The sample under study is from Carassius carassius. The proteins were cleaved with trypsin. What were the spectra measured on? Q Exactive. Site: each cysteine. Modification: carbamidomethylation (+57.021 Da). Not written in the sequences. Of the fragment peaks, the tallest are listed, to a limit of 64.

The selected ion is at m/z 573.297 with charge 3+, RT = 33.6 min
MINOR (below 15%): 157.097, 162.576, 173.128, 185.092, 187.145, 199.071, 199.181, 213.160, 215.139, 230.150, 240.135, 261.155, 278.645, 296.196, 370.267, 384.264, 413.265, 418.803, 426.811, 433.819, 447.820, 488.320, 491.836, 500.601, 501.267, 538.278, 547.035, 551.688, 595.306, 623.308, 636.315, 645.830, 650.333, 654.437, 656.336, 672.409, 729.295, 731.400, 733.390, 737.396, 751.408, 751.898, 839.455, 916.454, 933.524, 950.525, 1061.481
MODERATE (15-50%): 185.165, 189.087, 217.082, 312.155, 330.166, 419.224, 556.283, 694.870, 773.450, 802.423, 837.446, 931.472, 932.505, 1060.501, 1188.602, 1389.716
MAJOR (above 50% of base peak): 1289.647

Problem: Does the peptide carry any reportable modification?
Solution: None.

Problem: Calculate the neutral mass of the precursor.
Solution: The m/z less the proton mass (1.00728), all multiplied by 3, is 1716.869 Da.

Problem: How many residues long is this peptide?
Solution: A total of 15 residues.

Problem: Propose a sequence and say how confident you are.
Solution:
1. DTLVTKEEFVHSANK (0.99)

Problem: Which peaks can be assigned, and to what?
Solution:
m/z 185.165: internal-LV-CO
m/z 187.145: internal-TL-CO
m/z 189.087: a2
m/z 199.071: b2-H2O
m/z 213.160: internal-LV
m/z 215.139: internal-TL
m/z 217.082: b2
m/z 230.150: internal-TK
m/z 261.155: y2
m/z 278.645: y5^2
m/z 312.155: b3-H2O
m/z 330.166: b3
m/z 419.224: y4
m/z 538.278: y5-H2O
m/z 556.283: y5
m/z 636.315: y11-H2O^2
m/z 650.333: b11^2
m/z 694.870: y12^2
m/z 751.408: y13^2
m/z 802.423: y7
m/z 916.454: b8
m/z 931.472: y8
m/z 1060.501: y9
m/z 1188.602: y10
m/z 1289.647: y11

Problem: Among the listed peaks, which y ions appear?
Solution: y2, y4, y5, y7, y8, y9, y10, y11, y12 and y13.

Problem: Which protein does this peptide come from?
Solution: Calcium-binding mitochondrial carrier protein Aralar1-like (LOC113050962, A0A6P6KDY6, Carassius auratus), residues 246 to 260.